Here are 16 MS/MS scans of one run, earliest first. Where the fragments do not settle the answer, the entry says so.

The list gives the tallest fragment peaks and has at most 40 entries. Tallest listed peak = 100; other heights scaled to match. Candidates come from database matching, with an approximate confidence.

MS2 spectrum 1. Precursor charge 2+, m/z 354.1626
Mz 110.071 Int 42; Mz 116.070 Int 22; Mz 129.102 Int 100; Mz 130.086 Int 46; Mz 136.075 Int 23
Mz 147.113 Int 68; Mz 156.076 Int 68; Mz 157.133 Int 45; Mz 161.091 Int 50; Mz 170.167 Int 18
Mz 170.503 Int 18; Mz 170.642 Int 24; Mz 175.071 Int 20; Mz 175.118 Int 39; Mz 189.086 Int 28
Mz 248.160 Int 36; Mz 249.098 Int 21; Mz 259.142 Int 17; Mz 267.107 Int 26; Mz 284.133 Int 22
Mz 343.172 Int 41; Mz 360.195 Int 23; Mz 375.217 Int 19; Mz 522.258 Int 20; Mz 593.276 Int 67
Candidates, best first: no confident match

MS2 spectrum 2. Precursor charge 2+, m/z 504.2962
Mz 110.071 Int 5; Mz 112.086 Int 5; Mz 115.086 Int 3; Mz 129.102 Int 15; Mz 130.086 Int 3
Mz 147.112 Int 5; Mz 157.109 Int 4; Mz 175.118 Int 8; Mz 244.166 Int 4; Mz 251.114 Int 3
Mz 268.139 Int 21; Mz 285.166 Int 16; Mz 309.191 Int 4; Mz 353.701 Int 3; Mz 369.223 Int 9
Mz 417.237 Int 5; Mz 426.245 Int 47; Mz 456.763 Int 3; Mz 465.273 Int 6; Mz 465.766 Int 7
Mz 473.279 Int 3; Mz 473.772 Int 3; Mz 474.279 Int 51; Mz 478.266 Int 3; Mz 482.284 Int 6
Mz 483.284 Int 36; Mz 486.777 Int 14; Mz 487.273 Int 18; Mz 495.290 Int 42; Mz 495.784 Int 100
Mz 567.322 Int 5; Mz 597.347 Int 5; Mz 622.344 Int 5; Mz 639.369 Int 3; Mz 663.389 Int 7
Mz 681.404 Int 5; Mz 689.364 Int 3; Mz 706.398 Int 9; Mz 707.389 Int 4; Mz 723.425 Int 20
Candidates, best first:
#1 QRPTRPPR (35%)
Peaks accounted for: 175.118 (y1), 369.223 (y3), 723.425 (y6), 285.166 (b2), 639.369 (b5), 417.237 (b7²⁺), 157.109 (y1-H2O), 706.398 (y6-NH3), 353.701 (y6-NH3²⁺), 268.139 (b2-NH3), 622.344 (b5-NH3), 495.290 (parent-H2O²⁺), 495.784 (parent-NH3²⁺), 112.086 (Imm-R-NH3)

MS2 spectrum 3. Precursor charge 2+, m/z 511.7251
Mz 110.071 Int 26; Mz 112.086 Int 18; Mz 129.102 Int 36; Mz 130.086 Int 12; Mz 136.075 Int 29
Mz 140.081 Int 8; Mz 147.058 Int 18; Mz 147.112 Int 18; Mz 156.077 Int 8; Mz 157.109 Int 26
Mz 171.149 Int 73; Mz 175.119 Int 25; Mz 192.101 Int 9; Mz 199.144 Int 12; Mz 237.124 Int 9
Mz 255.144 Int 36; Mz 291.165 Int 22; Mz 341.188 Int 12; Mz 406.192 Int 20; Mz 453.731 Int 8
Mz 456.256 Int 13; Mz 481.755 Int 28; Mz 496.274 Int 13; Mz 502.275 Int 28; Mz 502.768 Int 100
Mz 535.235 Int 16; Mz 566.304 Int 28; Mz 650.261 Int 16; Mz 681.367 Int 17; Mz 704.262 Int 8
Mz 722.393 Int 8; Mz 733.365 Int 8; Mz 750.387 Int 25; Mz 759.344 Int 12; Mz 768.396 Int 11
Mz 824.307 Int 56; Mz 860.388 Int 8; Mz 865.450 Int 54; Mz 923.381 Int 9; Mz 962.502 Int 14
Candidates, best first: no reliable match
Several fragments fit a peptide of similar m/z: RPSPQPSPR (2+), giving 175.119 (y1), 456.256 (y4), 566.304 (b5), 681.367 (y6), 750.387 (b7), 768.396 (y7), 865.450 (y8)

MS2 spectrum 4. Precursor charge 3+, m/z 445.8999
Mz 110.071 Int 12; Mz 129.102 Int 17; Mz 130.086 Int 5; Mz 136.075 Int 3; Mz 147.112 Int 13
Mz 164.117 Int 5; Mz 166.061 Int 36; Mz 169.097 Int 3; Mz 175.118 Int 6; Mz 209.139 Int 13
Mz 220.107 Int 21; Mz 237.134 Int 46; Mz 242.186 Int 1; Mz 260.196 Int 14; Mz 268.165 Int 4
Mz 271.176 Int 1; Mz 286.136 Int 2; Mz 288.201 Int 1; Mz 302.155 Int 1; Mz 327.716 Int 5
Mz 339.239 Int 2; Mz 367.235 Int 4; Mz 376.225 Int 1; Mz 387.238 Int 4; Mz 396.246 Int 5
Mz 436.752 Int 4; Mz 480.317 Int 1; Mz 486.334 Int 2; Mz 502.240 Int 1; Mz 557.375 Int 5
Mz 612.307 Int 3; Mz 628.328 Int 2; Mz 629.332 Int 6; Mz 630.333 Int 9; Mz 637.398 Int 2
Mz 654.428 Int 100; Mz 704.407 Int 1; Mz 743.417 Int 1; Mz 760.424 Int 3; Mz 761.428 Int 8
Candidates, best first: not identified

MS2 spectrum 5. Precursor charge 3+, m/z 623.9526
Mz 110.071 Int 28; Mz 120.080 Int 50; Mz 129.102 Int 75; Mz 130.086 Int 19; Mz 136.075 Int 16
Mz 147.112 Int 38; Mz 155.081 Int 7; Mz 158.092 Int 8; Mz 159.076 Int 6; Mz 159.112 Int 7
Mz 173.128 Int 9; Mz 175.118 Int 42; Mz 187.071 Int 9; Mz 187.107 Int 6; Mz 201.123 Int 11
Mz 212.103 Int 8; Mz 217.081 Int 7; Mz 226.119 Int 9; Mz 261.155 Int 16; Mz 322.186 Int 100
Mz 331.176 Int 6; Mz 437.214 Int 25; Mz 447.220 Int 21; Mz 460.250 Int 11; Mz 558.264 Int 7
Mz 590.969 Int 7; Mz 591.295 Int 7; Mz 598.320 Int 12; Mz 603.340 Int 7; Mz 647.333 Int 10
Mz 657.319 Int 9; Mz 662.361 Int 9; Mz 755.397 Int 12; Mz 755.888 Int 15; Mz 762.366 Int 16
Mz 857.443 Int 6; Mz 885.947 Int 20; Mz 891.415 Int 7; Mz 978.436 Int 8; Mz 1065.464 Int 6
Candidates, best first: none found

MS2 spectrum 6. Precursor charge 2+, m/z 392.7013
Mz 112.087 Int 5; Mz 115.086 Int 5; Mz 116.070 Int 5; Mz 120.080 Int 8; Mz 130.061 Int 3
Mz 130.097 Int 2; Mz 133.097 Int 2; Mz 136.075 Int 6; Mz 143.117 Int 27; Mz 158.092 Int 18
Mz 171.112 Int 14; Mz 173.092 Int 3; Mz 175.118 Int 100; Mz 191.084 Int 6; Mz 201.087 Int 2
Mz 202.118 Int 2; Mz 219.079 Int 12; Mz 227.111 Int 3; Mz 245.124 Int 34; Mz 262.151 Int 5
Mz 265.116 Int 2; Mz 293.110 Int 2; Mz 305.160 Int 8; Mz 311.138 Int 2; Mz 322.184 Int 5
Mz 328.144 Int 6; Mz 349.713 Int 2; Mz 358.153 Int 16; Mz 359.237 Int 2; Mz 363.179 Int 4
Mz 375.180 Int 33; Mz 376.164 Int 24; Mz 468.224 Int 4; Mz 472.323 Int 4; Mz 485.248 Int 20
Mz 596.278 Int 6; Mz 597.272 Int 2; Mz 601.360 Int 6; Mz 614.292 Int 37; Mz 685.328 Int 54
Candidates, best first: not identified

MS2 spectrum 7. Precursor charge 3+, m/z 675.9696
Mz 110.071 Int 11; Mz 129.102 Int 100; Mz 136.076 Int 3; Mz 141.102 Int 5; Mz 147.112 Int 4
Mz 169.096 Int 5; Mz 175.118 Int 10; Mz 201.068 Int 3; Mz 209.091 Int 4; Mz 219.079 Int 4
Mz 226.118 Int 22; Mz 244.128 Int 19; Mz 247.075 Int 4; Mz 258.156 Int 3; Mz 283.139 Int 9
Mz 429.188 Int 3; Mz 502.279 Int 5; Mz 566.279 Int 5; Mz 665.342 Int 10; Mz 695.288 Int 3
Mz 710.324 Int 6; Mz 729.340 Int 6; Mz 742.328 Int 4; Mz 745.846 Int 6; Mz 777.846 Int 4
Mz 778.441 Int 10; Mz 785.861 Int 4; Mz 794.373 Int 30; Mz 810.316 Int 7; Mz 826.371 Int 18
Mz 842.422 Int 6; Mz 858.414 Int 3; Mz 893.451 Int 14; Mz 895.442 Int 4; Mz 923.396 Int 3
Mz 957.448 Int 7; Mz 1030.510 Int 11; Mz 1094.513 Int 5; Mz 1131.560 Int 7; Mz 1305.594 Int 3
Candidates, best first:
#1 MDKPANC[+71.0371]THDLYMIM[+15.9949]R (50%)
#2 MDKPANC[+71.0371]THDLYM[+15.9949]IMR (40%)
Peaks accounted for (top candidate): 175.118 (y1), 566.279 (y4), 729.340 (y5), 842.422 (y6), 957.448 (y7), 1094.513 (y8), 742.328 (y11²⁺), 777.846 (y12²⁺), 826.371 (y13²⁺), 247.075 (b2), 258.156 (y2-CH4SO), 502.279 (y4-CH4SO), 665.342 (y5-CH4SO), 893.451 (y7-CH4SO), 1030.510 (y8-CH4SO), 1131.560 (y9-CH4SO), 710.324 (y11-CH4SO²⁺), 745.846 (y12-CH4SO²⁺), 794.373 (y13-CH4SO²⁺), 219.079 (a2), 283.139 (int PAN), 695.288 (int PANC[+71.0371]TH), 110.071 (Imm-H), 136.076 (Imm-Y)

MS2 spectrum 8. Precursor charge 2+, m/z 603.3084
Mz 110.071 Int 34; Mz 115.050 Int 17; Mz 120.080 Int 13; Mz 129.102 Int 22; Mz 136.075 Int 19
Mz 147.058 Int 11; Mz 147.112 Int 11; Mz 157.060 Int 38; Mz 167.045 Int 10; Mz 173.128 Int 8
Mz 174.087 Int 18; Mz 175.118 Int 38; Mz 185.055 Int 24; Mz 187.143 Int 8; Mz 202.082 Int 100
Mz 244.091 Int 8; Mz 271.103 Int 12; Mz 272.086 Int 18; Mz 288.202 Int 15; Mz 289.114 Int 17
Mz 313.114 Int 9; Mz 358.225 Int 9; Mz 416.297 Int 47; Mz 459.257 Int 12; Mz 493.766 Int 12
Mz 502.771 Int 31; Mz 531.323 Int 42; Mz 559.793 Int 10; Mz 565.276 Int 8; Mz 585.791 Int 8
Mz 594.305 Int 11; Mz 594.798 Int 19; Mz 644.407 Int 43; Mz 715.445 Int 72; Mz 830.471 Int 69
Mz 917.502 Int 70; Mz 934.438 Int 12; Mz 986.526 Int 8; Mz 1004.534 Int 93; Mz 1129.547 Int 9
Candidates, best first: none found

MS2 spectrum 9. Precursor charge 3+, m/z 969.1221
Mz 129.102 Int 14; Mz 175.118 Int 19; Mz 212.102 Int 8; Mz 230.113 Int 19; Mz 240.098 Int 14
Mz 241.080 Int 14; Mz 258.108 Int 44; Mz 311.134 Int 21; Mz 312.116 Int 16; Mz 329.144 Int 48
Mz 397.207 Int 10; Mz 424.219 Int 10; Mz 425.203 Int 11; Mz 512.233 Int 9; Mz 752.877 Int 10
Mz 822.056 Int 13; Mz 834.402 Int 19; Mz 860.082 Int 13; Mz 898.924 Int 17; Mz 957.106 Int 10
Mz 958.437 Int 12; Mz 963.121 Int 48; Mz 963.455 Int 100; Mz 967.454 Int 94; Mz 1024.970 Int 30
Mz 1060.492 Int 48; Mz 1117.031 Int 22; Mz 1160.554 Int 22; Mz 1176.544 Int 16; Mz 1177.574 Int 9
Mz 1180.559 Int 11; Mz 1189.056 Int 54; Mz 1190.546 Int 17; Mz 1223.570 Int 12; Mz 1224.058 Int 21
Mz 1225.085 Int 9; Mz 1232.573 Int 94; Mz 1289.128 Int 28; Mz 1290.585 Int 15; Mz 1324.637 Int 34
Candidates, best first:
#1 QEALSGSLADHEYTARPNAFGMAQANR (99%)
Peaks accounted for: 175.118 (y1), 1176.544 (y11), 752.877 (y14²⁺), 834.402 (y15²⁺), 898.924 (y16²⁺), 967.454 (y17²⁺), 1024.970 (y18²⁺), 1060.492 (y19²⁺), 1117.031 (y20²⁺), 1160.554 (y21²⁺), 1189.056 (y22²⁺), 1232.573 (y23²⁺), 1289.128 (y24²⁺), 1324.637 (y25²⁺), 258.108 (b2), 329.144 (b3), 958.437 (y17-H2O²⁺), 1180.559 (y22-NH3²⁺), 1223.570 (y23-H2O²⁺), 1224.058 (y23-NH3²⁺), 240.098 (b2-H2O), 241.080 (b2-NH3), 311.134 (b3-H2O), 312.116 (b3-NH3), 424.219 (b4-H2O), 425.203 (b4-NH3), 512.233 (b5-NH3), 230.113 (a2), 963.121 (parent-H2O³⁺), 963.455 (parent-NH3³⁺), 212.102 (int PN)

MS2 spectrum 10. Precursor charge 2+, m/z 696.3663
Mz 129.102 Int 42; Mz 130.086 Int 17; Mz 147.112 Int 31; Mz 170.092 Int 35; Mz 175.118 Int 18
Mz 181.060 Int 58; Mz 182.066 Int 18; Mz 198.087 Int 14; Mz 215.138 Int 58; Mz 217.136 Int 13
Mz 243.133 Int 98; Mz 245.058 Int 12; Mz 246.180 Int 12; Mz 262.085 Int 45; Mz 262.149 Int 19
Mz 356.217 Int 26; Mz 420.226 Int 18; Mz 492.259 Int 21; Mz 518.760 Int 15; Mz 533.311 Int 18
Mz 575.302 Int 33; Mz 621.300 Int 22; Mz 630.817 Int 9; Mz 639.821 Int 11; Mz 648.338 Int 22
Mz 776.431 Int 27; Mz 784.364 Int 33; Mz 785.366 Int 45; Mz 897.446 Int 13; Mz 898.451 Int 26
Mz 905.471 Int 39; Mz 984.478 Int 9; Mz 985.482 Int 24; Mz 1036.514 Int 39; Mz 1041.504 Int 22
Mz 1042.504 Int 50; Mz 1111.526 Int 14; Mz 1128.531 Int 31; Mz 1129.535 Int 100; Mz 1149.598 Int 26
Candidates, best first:
#1 LELMEKDLC[+71.0371]VK (90%)
Peaks accounted for: 147.112 (y1), 246.180 (y2), 420.226 (y3), 533.311 (y4), 648.338 (y5), 776.431 (y6), 905.471 (y7), 1036.514 (y8), 518.760 (y8²⁺), 1149.598 (y9), 575.302 (y9²⁺), 639.821 (y10²⁺), 243.133 (b2), 356.217 (b3), 129.102 (y1-H2O), 130.086 (y1-NH3), 630.817 (y10-H2O²⁺), 1128.531 (b9-H2O), 215.138 (a2)

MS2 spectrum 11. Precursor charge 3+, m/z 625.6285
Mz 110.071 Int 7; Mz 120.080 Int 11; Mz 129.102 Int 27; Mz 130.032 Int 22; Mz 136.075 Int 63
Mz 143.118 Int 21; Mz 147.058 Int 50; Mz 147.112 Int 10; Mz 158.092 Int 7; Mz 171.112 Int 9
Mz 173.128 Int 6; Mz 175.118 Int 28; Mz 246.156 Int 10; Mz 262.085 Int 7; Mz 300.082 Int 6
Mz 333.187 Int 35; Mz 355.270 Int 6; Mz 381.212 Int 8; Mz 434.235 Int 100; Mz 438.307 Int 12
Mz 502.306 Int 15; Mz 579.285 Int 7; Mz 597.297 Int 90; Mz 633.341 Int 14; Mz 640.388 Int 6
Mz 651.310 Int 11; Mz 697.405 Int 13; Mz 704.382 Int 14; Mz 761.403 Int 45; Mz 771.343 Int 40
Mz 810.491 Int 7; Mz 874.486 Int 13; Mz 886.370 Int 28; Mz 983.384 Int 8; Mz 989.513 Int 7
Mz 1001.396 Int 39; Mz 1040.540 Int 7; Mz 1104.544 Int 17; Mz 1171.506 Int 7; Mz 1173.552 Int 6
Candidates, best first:
#1 KLLM[+15.9949]MAGIDDC[+71.0371]YTSAR (85%)
Peaks accounted for: 175.118 (y1), 246.156 (y2), 333.187 (y3), 434.235 (y4), 597.297 (y5), 771.343 (y6), 886.370 (y7), 1001.396 (y8), 1171.506 (y10), 355.270 (b3), 502.306 (b4), 633.341 (b5), 704.382 (b6), 761.403 (b7), 874.486 (b8), 989.513 (b9), 1104.544 (b10), 158.092 (y1-NH3), 579.285 (y5-H2O), 983.384 (y8-H2O), 438.307 (b4-CH4SO), 640.388 (b6-CH4SO), 697.405 (b7-CH4SO), 810.491 (b8-CH4SO), 1040.540 (b10-CH4SO), 143.118 (int GI-CO), 171.112 (int GI), 136.075 (Imm-Y)

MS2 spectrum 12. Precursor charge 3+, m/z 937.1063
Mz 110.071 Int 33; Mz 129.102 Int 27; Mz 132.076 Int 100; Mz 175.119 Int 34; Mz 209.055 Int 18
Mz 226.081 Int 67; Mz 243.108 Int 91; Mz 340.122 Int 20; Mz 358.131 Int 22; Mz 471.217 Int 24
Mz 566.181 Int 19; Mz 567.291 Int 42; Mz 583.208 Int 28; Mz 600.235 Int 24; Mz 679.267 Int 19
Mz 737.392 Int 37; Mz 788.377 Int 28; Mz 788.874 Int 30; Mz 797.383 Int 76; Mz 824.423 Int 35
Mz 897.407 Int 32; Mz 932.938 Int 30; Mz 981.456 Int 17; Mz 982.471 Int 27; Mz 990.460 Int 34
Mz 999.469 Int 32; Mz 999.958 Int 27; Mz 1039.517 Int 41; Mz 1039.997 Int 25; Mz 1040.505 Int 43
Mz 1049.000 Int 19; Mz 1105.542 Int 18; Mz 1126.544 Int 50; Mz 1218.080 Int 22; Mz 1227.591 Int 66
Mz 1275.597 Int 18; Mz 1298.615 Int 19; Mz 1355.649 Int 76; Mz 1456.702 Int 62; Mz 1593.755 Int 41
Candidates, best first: unknown

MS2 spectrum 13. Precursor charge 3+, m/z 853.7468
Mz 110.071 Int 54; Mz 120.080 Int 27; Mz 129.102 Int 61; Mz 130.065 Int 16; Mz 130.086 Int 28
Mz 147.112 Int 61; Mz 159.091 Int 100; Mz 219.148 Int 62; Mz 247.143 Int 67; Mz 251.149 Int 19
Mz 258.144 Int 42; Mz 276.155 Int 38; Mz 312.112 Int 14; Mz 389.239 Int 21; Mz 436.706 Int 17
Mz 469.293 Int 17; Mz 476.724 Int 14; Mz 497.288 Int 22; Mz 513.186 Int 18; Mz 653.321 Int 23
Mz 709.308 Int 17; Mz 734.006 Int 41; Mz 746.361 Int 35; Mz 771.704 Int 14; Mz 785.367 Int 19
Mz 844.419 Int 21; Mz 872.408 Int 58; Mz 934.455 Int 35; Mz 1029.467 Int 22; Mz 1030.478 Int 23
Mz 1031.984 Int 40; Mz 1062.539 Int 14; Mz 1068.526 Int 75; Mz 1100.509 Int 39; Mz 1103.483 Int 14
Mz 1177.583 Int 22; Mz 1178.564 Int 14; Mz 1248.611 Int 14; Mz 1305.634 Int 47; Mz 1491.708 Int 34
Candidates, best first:
#1 FVIHC[+71.0371]NSPVWGADKC[+71.0371]EELLEK (90%)
Peaks accounted for: 147.112 (y1), 276.155 (y2), 389.239 (y3), 934.455 (y7), 1062.539 (y8), 1177.583 (y9), 1248.611 (y10), 1305.634 (y11), 653.321 (y11²⁺), 1491.708 (y12), 746.361 (y12²⁺), 844.419 (y14²⁺), 1031.984 (y17²⁺), 1100.509 (y18²⁺), 734.006 (y18³⁺), 771.704 (y19³⁺), 247.143 (b2), 497.288 (b4), 785.367 (b6), 872.408 (b7), 436.706 (b7²⁺), 1068.526 (b9), 1029.467 (b17²⁺), 129.102 (y1-H2O), 130.086 (y1-NH3), 258.144 (y2-H2O), 476.724 (b8-NH3²⁺), 219.148 (a2), 469.293 (a4), 251.149 (int IH), 312.112 (int HC[+71.0371]), 513.186 (int HC[+71.0371]NS), 110.071 (Imm-H), 120.080 (Imm-F), 159.091 (Imm-W)

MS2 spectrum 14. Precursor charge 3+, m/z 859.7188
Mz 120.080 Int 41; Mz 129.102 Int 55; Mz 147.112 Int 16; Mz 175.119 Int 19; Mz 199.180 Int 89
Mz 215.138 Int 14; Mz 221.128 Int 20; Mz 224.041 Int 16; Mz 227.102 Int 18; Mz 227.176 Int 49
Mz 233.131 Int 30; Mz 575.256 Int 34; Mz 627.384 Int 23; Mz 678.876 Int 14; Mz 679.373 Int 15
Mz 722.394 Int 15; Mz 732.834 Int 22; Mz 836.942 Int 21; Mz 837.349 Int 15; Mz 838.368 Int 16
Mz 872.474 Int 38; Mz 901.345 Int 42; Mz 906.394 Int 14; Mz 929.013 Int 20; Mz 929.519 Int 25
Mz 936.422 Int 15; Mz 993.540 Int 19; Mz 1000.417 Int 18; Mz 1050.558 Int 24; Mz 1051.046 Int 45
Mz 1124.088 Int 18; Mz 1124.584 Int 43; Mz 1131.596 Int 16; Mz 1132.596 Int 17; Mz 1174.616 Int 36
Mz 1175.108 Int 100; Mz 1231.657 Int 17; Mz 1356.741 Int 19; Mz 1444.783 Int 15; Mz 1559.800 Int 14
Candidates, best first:
#1 M[+15.9949]LKDDATDKDLSDLVSEM[+15.9949]EMMK (40%)
#2 M[+15.9949]LKDDATDKDLSDLVSEMEM[+15.9949]MK (30%)
#3 M[+15.9949]LKDDATDKDLSDLVSEMEMM[+15.9949]K (20%)
Peaks accounted for (top candidate): 147.112 (y1), 901.345 (y7), 1000.417 (y8), 906.394 (b8), 575.256 (b10²⁺), 732.834 (b13²⁺), 129.102 (y1-H2O), 837.349 (y7-CH4SO), 936.422 (y8-CH4SO), 233.131 (a2)

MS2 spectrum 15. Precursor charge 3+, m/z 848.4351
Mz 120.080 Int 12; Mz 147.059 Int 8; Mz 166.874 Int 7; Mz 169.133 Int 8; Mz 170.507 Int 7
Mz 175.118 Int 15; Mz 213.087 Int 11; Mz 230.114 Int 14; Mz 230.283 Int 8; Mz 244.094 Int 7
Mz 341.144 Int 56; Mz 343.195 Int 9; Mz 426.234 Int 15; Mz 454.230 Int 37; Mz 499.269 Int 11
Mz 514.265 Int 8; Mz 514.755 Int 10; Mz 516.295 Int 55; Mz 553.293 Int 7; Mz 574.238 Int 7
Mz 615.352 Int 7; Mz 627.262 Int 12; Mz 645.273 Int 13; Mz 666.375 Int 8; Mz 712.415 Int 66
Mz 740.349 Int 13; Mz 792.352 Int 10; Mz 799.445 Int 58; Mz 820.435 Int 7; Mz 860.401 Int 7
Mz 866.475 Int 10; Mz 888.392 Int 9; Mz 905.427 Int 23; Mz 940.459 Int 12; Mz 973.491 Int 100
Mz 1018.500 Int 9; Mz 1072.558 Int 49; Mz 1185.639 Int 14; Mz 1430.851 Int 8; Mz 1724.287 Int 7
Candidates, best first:
#1 FSLDEEAILPDQIVC[+71.0371]SPVPMLR (90%)
Peaks accounted for: 175.118 (y1), 516.295 (y4), 712.415 (y6), 799.445 (y7), 973.491 (y8), 1072.558 (y9), 1185.639 (y10), 905.427 (b8), 1018.500 (b9), 499.269 (y4-NH3), 213.087 (int PD), 244.094 (int DQ), 341.144 (int PDQ), 454.230 (int LPDQ), 553.293 (int PDQIV), 120.080 (Imm-F)

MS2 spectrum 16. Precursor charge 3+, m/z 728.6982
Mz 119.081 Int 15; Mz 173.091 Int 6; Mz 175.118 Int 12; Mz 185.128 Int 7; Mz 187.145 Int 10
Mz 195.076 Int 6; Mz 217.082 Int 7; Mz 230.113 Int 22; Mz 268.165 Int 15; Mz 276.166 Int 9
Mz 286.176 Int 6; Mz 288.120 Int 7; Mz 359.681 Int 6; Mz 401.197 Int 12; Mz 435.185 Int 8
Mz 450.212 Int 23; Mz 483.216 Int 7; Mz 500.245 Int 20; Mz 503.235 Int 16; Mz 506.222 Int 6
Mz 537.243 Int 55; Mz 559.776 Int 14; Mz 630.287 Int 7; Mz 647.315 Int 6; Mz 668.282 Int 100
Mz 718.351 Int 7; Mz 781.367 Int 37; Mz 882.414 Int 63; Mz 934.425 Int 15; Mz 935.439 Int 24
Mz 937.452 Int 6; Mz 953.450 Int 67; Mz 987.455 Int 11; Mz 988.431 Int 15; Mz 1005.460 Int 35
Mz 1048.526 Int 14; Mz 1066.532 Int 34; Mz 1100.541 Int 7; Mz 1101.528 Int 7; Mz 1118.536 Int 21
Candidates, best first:
#1 TQGNVFATDAILATLMSC[+71.0371]TR (90%)
Peaks accounted for: 175.118 (y1), 276.166 (y2), 450.212 (y3), 537.243 (y4), 668.282 (y5), 781.367 (y6), 882.414 (y7), 953.450 (y8), 1066.532 (y9), 230.113 (b2), 500.245 (b5), 647.315 (b6), 718.351 (b7), 934.425 (b9), 1005.460 (b10), 1118.536 (b11), 935.439 (y8-H2O), 1048.526 (y9-H2O), 483.216 (b5-NH3), 630.287 (b6-NH3), 987.455 (b10-H2O), 988.431 (b10-NH3), 1100.541 (b11-H2O), 1101.528 (b11-NH3), 173.091 (int AT), 185.128 (int AI), 217.082 (int TD), 268.165 (int LAT-H2O), 286.176 (int LAT), 288.120 (int ATD), 435.185 (int FATD)

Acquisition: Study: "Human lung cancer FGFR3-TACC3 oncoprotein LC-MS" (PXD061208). In terms of species, the sample is from Homo sapiens. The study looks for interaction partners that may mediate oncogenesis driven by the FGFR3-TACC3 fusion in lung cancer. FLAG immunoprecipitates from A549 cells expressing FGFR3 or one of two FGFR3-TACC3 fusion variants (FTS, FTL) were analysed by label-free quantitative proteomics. Recorded for this sample: strain: A549; material: cell lysate immunoprecipitate; genotype: FGFR3 overexpression; extract: anti-FLAG immunoprecipitation. Protein cleavage by trypsin. The spectra come from Orbitrap Exploris 480, and fragmentation was by HCD.